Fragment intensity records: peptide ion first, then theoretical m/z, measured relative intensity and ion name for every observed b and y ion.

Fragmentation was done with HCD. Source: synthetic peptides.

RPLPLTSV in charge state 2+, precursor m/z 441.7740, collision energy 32
118.086 (rel. 470) (y1)
205.118 (rel. 1000) (y2)
232.653 (rel. 220) (b4 2+)
254.161 (rel. 240) (b2)
289.195 (rel. 10) (b5 2+)
306.166 (rel. 70) (y3)
339.719 (rel. 60) (b6 2+)
367.245 (rel. 880) (b3)
464.298 (rel. 50) (b4)
516.303 (rel. 30) (y5)
577.382 (rel. 980) (b5)
678.430 (rel. 700) (b6)
765.462 (rel. 340) (b7)

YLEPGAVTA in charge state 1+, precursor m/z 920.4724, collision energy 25
277.155 (rel. 30) (b2)
406.197 (rel. 30) (b3)
515.282 (rel. 1000) (y6)
560.271 (rel. 20) (b5)
631.309 (rel. 160) (b6)
644.325 (rel. 90) (y7)
730.377 (rel. 350) (b7)
831.425 (rel. 90) (b8)

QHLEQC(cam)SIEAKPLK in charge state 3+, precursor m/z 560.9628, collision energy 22
147.113 (rel. 220) (y1)
266.125 (rel. 190) (b2)
278.694 (rel. 90) (y5 2+)
318.659 (rel. 70) (b5 2+)
343.216 (rel. 90) (y6 2+)
357.250 (rel. 230) (y3)
379.209 (rel. 40) (b3)
398.674 (rel. 70) (b6 2+)
399.758 (rel. 200) (y7 2+)
442.190 (rel. 140) (b7 2+)
443.274 (rel. 120) (y8 2+)
485.345 (rel. 100) (y4)
498.732 (rel. 40) (b8 2+)
508.251 (rel. 60) (b4)
523.289 (rel. 170) (y9 2+)
556.382 (rel. 360) (y5)
563.253 (rel. 110) (b9 2+)
587.318 (rel. 250) (y10 2+)
598.772 (rel. 20) (b10 2+)
636.310 (rel. 80) (b5)
651.840 (rel. 450) (y11 2+)
685.424 (rel. 970) (y6)
708.382 (rel. 1000) (y12 2+)
711.346 (rel. 40) (b12 2+)
767.888 (rel. 180) (b13 2+)
776.911 (rel. 80) (y13 2+)
796.341 (rel. 40) (b6)
798.508 (rel. 290) (y7)
883.373 (rel. 140) (b7)
885.540 (rel. 180) (y8)
996.457 (rel. 50) (b8)
1045.571 (rel. 40) (y9)
1196.536 (rel. 30) (b10)

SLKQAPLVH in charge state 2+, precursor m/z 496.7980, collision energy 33
156.077 (rel. 1000) (y1)
201.123 (rel. 60) (b2)
255.145 (rel. 160) (y2)
313.187 (rel. 20) (b6 2+)
329.218 (rel. 20) (b3)
368.229 (rel. 20) (y3)
396.740 (rel. 180) (y7 2+)
453.282 (rel. 30) (y8 2+)
457.277 (rel. 80) (b4)
465.282 (rel. 260) (y4)
528.314 (rel. 80) (b5)
536.319 (rel. 180) (y5)
664.378 (rel. 110) (y6)
738.451 (rel. 50) (b7)
792.473 (rel. 140) (y7)
837.519 (rel. 60) (b8)

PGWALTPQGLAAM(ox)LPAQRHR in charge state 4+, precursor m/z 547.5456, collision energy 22
341.161 (rel. 20) (b3)
389.545 (rel. 20) (y10 3+)
412.198 (rel. 50) (b4)
427.240 (rel. 40) (y11 3+)
439.259 (rel. 10) (y7 2+)
446.247 (rel. 20) (y12 3+)
512.777 (rel. 40) (y8 2+)
521.284 (rel. 1000) (y14 3+)
525.282 (rel. 200) (b5)
548.296 (rel. 160) (y9 2+)
554.967 (rel. 150) (y15 3+)
583.814 (rel. 380) (y10 2+)
626.330 (rel. 260) (b6)
640.356 (rel. 90) (y11 2+)
668.867 (rel. 500) (y12 2+)
723.382 (rel. 10) (b7)
732.896 (rel. 90) (y13 2+)
781.423 (rel. 160) (y14 2+)
851.441 (rel. 20) (b8)
908.462 (rel. 50) (b9)

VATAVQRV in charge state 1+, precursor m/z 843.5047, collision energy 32
171.113 (rel. 10) (b2)
272.160 (rel. 70) (b3)
274.187 (rel. 30) (y2)
343.198 (rel. 150) (b4)
402.246 (rel. 20) (y3)
442.266 (rel. 90) (b5)
570.325 (rel. 30) (b6)
572.352 (rel. 20) (y5)
726.426 (rel. 110) (b7)
744.436 (rel. 1000) (y7)

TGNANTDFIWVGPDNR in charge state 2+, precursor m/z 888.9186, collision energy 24
159.076 (rel. 20) (b2)
175.119 (rel. 30) (y1)
273.119 (rel. 90) (b3)
289.162 (rel. 100) (y2)
344.156 (rel. 90) (b4)
404.189 (rel. 30) (y3)
458.199 (rel. 50) (b5)
501.242 (rel. 140) (y4)
558.263 (rel. 1000) (y5)
657.331 (rel. 370) (y6)
674.274 (rel. 60) (b7)
821.342 (rel. 60) (b8)
843.411 (rel. 670) (y7)
934.427 (rel. 100) (b9)
956.495 (rel. 180) (y8)
1103.563 (rel. 90) (y9)
1120.506 (rel. 60) (b10)
1218.590 (rel. 120) (y10)
1219.574 (rel. 180) (b11)
1276.596 (rel. 30) (b12)
1319.638 (rel. 110) (y11)
1433.681 (rel. 70) (y12)
1504.718 (rel. 20) (y13)

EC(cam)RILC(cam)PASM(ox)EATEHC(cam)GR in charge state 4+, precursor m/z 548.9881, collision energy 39
175.119 (rel. 389) (y1)
232.140 (rel. 278) (y2)
265.119 (rel. 178) (y4 2+)
280.136 (rel. 56) (b4 2+)
290.081 (rel. 67) (b2)
329.640 (rel. 44) (y5 2+)
380.164 (rel. 111) (y6 2+)
392.171 (rel. 611) (y3)
415.682 (rel. 156) (y7 2+)
416.694 (rel. 111) (b6 2+)
446.182 (rel. 544) (b3)
454.524 (rel. 133) (y12 3+)
465.220 (rel. 44) (b7 2+)
480.204 (rel. 167) (y8 2+)
529.230 (rel. 911) (y4)
553.721 (rel. 122) (y9 2+)
559.266 (rel. 489) (b4)
597.237 (rel. 311) (y10 2+)
601.260 (rel. 133) (b15 3+)
632.756 (rel. 178) (y11 2+)
658.273 (rel. 544) (y5)
672.350 (rel. 833) (b5)
682.294 (rel. 122) (b11 2+)
759.320 (rel. 1000) (y6)
830.357 (rel. 833) (y7)
832.380 (rel. 489) (b6)
959.400 (rel. 656) (y8)
1000.470 (rel. 56) (b8)
1106.435 (rel. 44) (y9)
1193.467 (rel. 67) (y10)

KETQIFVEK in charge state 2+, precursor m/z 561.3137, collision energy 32
147.113 (rel. 619) (y1)
258.145 (rel. 837) (b2)
276.155 (rel. 509) (y2)
375.224 (rel. 364) (y3)
522.292 (rel. 437) (y4)
600.335 (rel. 327) (b5)
635.376 (rel. 236) (y5)
747.404 (rel. 345) (b6)
846.472 (rel. 291) (b7)
864.483 (rel. 946) (y7)
975.515 (rel. 345) (b8)
993.525 (rel. 1000) (y8)

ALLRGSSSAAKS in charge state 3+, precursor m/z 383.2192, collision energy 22
185.128 (rel. 120) (b2)
232.129 (rel. 30) (y5 2+)
234.145 (rel. 20) (y2)
305.182 (rel. 30) (y3)
376.219 (rel. 50) (y4)
425.723 (rel. 50) (y9 2+)
463.251 (rel. 50) (y5)
482.265 (rel. 1000) (y10 2+)
538.807 (rel. 160) (y11 2+)
550.283 (rel. 20) (y6)
598.367 (rel. 20) (b6)
685.399 (rel. 20) (b7)
772.431 (rel. 10) (b8)